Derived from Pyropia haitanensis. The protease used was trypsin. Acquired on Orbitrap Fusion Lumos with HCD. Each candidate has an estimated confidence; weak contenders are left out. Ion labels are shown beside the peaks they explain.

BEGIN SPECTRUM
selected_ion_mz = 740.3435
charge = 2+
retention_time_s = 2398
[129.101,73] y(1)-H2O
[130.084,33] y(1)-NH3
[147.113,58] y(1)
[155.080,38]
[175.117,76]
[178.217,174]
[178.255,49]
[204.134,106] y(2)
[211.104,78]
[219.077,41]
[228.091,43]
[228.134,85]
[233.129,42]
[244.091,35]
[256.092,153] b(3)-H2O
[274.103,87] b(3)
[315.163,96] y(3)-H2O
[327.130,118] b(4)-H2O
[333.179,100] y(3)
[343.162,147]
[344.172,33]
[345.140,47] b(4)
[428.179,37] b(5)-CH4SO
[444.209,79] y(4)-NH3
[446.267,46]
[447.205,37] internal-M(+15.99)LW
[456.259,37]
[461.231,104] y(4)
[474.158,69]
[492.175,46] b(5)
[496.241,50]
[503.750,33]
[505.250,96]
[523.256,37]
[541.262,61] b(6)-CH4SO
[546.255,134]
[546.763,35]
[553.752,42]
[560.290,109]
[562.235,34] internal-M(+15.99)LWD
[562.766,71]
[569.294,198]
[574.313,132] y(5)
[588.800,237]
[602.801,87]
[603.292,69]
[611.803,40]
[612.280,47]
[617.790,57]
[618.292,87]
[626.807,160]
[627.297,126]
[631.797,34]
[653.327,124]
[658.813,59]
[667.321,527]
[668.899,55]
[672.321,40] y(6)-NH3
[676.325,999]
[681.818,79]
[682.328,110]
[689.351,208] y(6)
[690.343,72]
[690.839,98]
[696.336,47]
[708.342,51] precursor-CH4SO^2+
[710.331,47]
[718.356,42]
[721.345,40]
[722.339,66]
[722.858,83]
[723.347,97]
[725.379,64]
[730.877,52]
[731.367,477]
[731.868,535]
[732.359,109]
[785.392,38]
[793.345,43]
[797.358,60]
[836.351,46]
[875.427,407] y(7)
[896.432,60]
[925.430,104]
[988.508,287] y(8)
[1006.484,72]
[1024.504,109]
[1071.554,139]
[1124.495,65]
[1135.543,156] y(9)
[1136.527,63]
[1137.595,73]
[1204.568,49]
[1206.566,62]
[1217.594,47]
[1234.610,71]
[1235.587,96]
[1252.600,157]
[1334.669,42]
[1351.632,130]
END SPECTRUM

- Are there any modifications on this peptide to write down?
  Yes, the peptide carries oxidation on M5.

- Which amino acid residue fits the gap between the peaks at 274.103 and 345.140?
  For a gap of 71.037, the match is alanine (A), with residue mass 71.037.

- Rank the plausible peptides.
  DGTAM(+15.99)LWDLQEGK
Est. probability: 0.99

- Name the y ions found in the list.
  y1, y2, y3, y4, y5, y6, y7, y8 and y9.